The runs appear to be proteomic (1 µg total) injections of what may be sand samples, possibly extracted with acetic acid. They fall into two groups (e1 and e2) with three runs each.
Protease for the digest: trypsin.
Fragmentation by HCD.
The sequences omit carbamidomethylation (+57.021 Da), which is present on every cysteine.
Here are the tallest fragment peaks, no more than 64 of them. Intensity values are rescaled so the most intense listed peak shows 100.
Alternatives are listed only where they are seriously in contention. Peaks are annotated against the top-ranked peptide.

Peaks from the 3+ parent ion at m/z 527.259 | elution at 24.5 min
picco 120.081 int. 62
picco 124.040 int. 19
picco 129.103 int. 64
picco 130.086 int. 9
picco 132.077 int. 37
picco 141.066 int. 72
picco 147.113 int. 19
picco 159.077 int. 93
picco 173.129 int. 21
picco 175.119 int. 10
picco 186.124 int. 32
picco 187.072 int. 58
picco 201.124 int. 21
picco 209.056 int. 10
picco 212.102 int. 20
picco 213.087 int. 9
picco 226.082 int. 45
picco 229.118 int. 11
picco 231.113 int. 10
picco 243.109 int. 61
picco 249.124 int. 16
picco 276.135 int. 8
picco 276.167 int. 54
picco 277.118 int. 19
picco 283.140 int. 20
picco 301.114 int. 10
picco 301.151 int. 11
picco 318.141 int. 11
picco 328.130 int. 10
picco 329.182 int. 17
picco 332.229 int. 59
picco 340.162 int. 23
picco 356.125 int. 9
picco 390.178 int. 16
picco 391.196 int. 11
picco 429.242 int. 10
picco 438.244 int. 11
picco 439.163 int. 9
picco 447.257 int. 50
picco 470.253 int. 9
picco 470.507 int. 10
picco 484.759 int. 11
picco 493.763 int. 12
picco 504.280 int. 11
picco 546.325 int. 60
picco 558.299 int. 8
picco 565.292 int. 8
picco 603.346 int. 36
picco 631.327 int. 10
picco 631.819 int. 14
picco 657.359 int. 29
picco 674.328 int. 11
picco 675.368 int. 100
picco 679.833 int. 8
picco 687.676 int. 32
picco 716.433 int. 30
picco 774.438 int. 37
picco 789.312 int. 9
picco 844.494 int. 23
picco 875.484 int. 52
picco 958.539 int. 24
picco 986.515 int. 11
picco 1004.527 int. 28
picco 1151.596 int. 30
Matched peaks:
- 675.368: y6
- 159.077: a2
- 129.103: y1-H2O
- 120.081: immonium F
- 243.109: int(NQ)
- 546.325: y5
- 332.229: y3
- 187.072: b2
- 875.484: y8
- 447.257: y4
- 774.438: y7
- 186.124: int(GK)
- 1151.596: y10
- 657.359: y6-H2O
- 1004.527: y9
- 173.129: int(TV-CO)
- 201.124: int(TV)
- 147.113: y1
- 277.118: int(FE)
- 329.182: y6-H2O++
- 390.178: int(NQF)
- 249.124: int(FE-CO)
- 631.819: y11-NH3++
- 493.763: y9-H2O++
- 438.244: y8++
- 301.151: int(DGK)
- 229.118: int(VE)
- 986.515: y9-H2O
- 301.114: b3
- 429.242: y4-H2O
- 631.327: y11-H2O++
- 130.086: y1-NH3
- 789.312: b7-NH3
- 276.135: int(QF)
Peptide candidates:
#1 GENQFETVEVDGKK	99%
Modified residues: none
Explained intensity: 64%
Cleavages seen: 11 of 13
Neutral mass: 1578.755 Da
Order not fixed by the main ion series: G1-E2, G12-K13